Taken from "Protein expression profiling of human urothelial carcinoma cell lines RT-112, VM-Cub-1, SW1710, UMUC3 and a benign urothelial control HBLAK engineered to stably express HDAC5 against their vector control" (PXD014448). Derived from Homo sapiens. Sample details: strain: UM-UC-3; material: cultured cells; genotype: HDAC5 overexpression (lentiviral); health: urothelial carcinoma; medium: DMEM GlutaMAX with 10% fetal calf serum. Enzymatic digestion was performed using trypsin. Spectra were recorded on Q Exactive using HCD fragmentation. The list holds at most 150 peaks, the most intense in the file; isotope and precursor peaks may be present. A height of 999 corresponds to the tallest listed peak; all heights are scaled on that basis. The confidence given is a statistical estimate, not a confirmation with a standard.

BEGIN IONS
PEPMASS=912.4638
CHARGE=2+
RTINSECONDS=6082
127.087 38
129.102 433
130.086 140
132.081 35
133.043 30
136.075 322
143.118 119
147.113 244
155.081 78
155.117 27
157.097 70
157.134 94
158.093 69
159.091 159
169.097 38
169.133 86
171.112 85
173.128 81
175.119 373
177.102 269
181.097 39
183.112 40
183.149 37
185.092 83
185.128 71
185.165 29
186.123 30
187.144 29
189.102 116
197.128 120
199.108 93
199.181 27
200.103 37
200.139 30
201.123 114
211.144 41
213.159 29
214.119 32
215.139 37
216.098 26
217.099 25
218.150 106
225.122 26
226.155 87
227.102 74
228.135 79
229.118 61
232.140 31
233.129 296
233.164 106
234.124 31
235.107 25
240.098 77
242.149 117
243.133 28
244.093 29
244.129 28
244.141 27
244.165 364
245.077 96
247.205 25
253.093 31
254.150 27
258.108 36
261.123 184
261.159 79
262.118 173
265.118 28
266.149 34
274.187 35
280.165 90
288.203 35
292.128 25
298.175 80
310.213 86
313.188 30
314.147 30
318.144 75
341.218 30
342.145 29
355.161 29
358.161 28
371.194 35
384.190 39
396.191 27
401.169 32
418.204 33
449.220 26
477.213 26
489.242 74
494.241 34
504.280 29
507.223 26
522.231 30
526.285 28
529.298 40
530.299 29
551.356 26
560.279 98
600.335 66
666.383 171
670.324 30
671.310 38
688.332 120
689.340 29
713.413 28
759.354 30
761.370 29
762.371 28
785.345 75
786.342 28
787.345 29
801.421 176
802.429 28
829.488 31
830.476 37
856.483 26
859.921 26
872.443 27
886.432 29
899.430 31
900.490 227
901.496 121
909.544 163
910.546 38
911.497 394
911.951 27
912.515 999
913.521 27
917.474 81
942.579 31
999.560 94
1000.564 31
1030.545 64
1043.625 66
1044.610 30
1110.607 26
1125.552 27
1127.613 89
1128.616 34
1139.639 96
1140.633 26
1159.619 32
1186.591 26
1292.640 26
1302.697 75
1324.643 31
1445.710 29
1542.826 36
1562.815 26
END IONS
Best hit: (cam)-FGPYYTEPVIAGLDPK [likely]
Observed mass: 1822.913 Da
Peak assignments:
- y1 +K, 147.11
- y2 +P, 244.17
- y5 +GLD, 529.30
- y6 +A, 600.34
- y7 +I, 713.41
- y9 +PV, 909.54
- y11 +TE, 1139.64
- y12 +Y, 1302.70
- y14 +PY, 1562.82
- b2 +(cam)-FG, 262.12
- b4 +PY, 522.23
- y1-18, 129.10
- y1-17, 130.09
- y2-18, 226.16
- y15-18(2+), 801.42
- a1, 177.10
- a2, 234.12
- a4, 494.24
- internal-IAG, 242.15
- internal-PVI, 310.21
- internal-GPY, 318.14
- internal-VIAG, 341.22
- internal-PVIAGL, 551.36
- Y immonium, 136.08
- y5+i, 530.30
- y9+i, 910.55
- y11+i, 1140.63